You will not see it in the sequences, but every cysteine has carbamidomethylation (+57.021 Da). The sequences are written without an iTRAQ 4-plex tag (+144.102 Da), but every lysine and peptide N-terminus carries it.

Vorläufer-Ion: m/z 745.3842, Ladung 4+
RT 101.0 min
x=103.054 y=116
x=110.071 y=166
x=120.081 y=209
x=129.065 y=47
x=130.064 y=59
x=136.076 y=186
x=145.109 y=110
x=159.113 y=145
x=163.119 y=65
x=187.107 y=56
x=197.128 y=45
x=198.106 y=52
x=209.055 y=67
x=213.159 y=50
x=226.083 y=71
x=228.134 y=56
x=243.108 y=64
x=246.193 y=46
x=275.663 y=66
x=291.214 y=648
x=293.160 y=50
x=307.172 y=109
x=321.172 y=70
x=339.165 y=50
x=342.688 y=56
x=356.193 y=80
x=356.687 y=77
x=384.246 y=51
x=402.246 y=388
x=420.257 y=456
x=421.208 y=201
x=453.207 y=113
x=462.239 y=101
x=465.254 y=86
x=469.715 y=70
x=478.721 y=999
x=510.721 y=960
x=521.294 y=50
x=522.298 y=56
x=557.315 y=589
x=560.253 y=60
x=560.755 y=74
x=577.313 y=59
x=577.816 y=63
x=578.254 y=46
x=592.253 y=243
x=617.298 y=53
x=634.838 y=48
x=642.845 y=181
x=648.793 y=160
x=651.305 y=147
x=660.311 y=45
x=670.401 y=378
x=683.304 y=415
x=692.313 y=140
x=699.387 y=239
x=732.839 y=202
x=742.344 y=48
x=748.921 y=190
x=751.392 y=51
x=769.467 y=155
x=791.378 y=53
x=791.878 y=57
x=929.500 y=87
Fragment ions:
immonium H	110.071
immonium Y	136.076
intact tag	145.109
internal SV-CO	159.113
internal SV	187.107
internal VL	213.159
internal LN	228.134
internal NQ	243.108
y1	291.214
internal LNQ	356.193
b2-CH4SO	384.246
y2-H2O	402.246
y2	420.257
b6++	453.207
y6++	465.254
b7++	510.721
y3	557.315
y8-NH3++	577.313
y8-NH3++ iso1	577.816
b8++	592.253
y9++	642.845
b9++	648.793
y4	670.401
b10-H2O++	683.304
b10++	692.313
y10++	699.387
b11-H2O++	732.839
y11++	748.921
y5	769.467
b12++	791.378
b12++ iso1	791.878
y6	929.500
Proposed sequence: RM(+15.99)PCAEDYLSVVLNQLCVLHEK [0.99]
PTMs: oxidation on M2 | Elemental formula: C123[13C]6H212N34[15N]2O38S3 | Theoretical neutral mass: 2977.5067 Da | Precursor error: +0.3 ppm | Share of listed intensity explained: 67% | Bond coverage: 14 of 21 | Protein: Albumin (ALB, P02768) | Residues: 469-490 | Organism: Homo sapiens

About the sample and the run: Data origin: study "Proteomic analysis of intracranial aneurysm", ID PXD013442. Material from Homo sapiens was analysed. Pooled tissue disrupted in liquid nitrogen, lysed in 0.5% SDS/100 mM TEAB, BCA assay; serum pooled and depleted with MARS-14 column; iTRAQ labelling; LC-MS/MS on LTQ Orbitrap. Experimental condition: material: brain vessel tissue; groups in itraq mix: control and three intracranial aneurysm subgroups (pooled). Proteolytic enzyme: trypsin. These are HCD spectra acquired on LTQ Orbitrap.